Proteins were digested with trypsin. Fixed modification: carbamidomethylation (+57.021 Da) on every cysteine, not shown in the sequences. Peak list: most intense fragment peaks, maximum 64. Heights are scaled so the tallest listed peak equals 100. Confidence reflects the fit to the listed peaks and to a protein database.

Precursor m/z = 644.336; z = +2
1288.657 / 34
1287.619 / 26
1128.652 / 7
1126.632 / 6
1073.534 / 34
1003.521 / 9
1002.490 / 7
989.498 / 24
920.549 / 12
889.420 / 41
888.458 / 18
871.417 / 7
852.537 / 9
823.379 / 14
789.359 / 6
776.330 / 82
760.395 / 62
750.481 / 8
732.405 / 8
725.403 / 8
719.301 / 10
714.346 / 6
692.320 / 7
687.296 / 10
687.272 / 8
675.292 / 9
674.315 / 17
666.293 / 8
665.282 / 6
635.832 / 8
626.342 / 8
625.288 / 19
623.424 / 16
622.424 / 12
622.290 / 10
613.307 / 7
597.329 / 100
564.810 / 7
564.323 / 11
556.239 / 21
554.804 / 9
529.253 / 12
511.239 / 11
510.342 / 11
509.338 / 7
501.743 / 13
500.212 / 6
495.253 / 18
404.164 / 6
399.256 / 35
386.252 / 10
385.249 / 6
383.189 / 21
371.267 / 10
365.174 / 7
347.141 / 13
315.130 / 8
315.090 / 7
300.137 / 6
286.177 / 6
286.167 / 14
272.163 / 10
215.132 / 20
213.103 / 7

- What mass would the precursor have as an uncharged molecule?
  It comes to 1286.657 Da, via (m/z − 1.00728) × 2.

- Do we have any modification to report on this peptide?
  Nope.

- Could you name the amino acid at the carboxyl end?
  Alanine (A).

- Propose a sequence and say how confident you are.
  TIAIIGYGSQGHA (0.99)

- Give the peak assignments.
  286.177 b3, 399.256 b4, 501.743 y10(2+), 556.239 y6, 635.832 precursor-NH3(2+), 719.301 y7, 776.330 y8, 871.417 y9-H2O, 889.420 y9, 1002.490 y10, 1073.534 y11

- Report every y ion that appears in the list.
  y6, y7, y8, y9, y10 and y11.

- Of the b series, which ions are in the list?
  b3 and b4.